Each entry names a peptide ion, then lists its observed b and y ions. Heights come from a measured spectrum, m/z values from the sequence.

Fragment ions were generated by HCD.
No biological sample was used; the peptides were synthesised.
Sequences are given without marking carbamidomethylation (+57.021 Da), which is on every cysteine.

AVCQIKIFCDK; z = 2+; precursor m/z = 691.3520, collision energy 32
147.113[600] (y(1))
171.113[250] (b(2))
262.140[290] (y(2))
331.143[300] (b(3))
422.170[420] (y(3))
459.202[230] (b(4))
560.786[60] (b(9)++)
569.239[610] (y(4))
572.286[160] (b(5))
606.299[1000] (y(9)++)
655.833[210] (y(10)++)
682.323[600] (y(5))
810.418[570] (y(6))
813.465[150] (b(7))
923.502[350] (y(7))
960.534[50] (b(8))
1051.560[250] (y(8))
1120.564[50] (b(9))
1211.591[430] (y(9))
1235.591[80] (b(10))

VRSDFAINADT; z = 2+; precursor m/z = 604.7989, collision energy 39
120.066[270] (y(1))
235.092[150] (y(2))
256.177[50] (b(2))
338.674[20] (b(6)++)
343.209[20] (b(3))
458.236[480] (b(4))
487.756[40] (b(9)++)
605.304[330] (b(5))
676.341[1000] (b(6))
789.425[300] (b(7))
903.468[220] (b(8))
974.505[20] (b(9))
1089.532[40] (b(10))

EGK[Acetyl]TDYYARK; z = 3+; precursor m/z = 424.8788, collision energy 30
147.113[70] (y(1))
187.629[50] (y(3)++)
269.161[230] (y(4)++)
303.214[90] (y(2))
350.692[460] (y(5)++)
357.177[50] (b(3))
374.251[900] (y(3))
408.206[210] (y(6)++)
458.730[480] (y(7)++)
537.314[1000] (y(4))
543.783[60] (y(8)++)
572.293[80] (y(9)++)
573.251[20] (b(5))
700.378[410] (y(5))
815.405[160] (y(6))
916.452[120] (y(7))

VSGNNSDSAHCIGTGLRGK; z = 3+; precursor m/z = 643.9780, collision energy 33
147.113[60] (y(1))
187.108[230] (b(2))
549.795[100] (y(10)++)
628.830[210] (y(12)++)
631.389[70] (y(6))
686.344[200] (y(13)++)
688.410[400] (y(7))
729.860[380] (y(14)++)
786.881[320] (y(15)++)
801.494[160] (y(8))
843.902[140] (y(16)++)
863.900[220] (b(17)++)
872.413[780] (y(17)++)
915.929[1000] (y(18)++)
961.525[310] (y(9))
1098.584[150] (y(10))
1256.653[60] (y(12))

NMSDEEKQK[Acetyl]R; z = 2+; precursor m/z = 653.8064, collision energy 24
175.119[130] (y(1))
246.091[440] (b(2))
333.123[90] (b(3))
345.224[130] (y(2))
430.235[50] (y(6)++)
448.150[130] (b(4))
473.283[320] (y(3))
487.749[80] (y(7)++)
531.265[1000] (y(8)++)
577.192[90] (b(5))
596.785[420] (y(9)++)
601.378[320] (y(4))
706.235[100] (b(6))
730.421[250] (y(5))
834.330[60] (b(7))
859.463[310] (y(6))
962.388[40] (b(8))
974.490[330] (y(7))
1061.522[850] (y(8))
1132.494[80] (b(9))

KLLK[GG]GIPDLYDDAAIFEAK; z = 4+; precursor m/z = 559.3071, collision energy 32
147.113[90] (y(1))
218.150[340] (y(2))
242.186[40] (b(2))
247.634[30] (y(4)++)
304.176[100] (y(5)++)
347.193[140] (y(3))
355.270[80] (b(3))
384.261[30] (b(6)++)
432.787[10] (b(7)++)
490.240[10] (y(9)++)
490.300[20] (b(8)++)
494.261[1000] (y(4))
543.294[20] (b(14)+++)
546.842[110] (b(9)++)
597.408[130] (b(4))
607.345[620] (y(5))
628.374[80] (b(10)++)
654.430[130] (b(5))
678.382[420] (y(6))
685.888[40] (b(11)++)
734.354[80] (y(13)++)
743.401[140] (b(12)++)
749.419[80] (y(7))
767.514[510] (b(6))
778.920[130] (b(13)++)
814.438[70] (b(14)++)
864.446[70] (y(8))
1092.678[120] (b(9))
1142.536[70] (y(10))
1255.620[30] (y(11))
1370.647[30] (y(12))

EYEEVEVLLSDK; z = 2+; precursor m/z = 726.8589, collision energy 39
147.113[290] (y(1))
262.140[360] (y(2))
293.113[270] (b(2))
349.172[1000] (y(3))
422.156[120] (b(3))
462.256[660] (y(4))
551.198[30] (b(4))
575.340[570] (y(5))
674.408[300] (y(6))
803.451[370] (y(7))
902.519[200] (y(8))
1031.562[120] (y(9))
1160.604[90] (y(10))

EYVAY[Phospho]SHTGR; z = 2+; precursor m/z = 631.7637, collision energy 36
175.119[100] (y(1))
232.140[160] (y(2))
279.143[40] (y(5)++)
293.113[400] (b(2))
333.188[210] (y(3))
392.182[40] (b(3))
400.658[110] (y(6)++)
436.177[330] (y(7)++)
470.247[190] (y(4))
485.711[120] (y(8)++)
557.279[410] (y(5))
800.309[460] (y(6))
871.346[1000] (y(7))
970.414[450] (y(8))

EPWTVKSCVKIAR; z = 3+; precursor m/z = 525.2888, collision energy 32
175.119[140] (y(1))
227.103[50] (b(2))
244.171[80] (y(4)++)
246.156[110] (y(2))
293.705[40] (y(5)++)
359.240[340] (y(3))
373.721[60] (y(6)++)
413.182[10] (b(3))
417.237[300] (y(7)++)
481.284[1000] (y(8)++)
487.335[390] (y(4))
530.818[590] (y(9)++)
581.342[800] (y(10)++)
586.404[130] (y(5))
674.382[570] (y(11)++)
722.908[20] (y(12)++)
746.434[90] (y(6))
833.466[340] (y(7))
961.561[100] (y(8))
1060.630[30] (y(9))

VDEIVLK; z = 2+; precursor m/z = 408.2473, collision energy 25
147.113[90] (y(1))
215.103[320] (b(2))
260.197[150] (y(2))
344.145[70] (b(3))
359.265[130] (y(3))
457.229[120] (b(4))
472.349[120] (y(4))
556.298[20] (b(5))
601.392[500] (y(5))
716.419[1000] (y(6))

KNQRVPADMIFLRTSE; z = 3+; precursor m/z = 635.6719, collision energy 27
148.060[278] (y(1))
376.701[83] (y(6)++)
397.735[111] (b(7)++)
433.243[28] (y(7)++)
455.249[500] (b(8)++)
492.241[139] (y(4))
520.769[500] (b(9)++)
577.311[417] (b(10)++)
605.325[306] (y(5))
626.373[83] (b(5))
640.321[56] (y(11)++)
650.845[139] (b(11)++)
707.387[28] (b(12)++)
752.394[1000] (y(6))
767.906[28] (y(13)++)
831.935[167] (y(14)++)
865.478[250] (y(7))
888.957[667] (y(15)++)
909.490[83] (b(8))
996.518[194] (y(8))
1040.531[111] (b(9))
1111.545[56] (y(9))
1279.635[28] (y(11))

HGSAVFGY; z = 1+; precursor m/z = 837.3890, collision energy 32
182.081[50] (y(1))
195.088[520] (b(2))
239.103[40] (y(2))
282.120[390] (b(3))
353.157[780] (b(4))
386.171[130] (y(3))
452.225[1000] (b(5))
599.294[400] (b(6))
700.330[10] (y(7))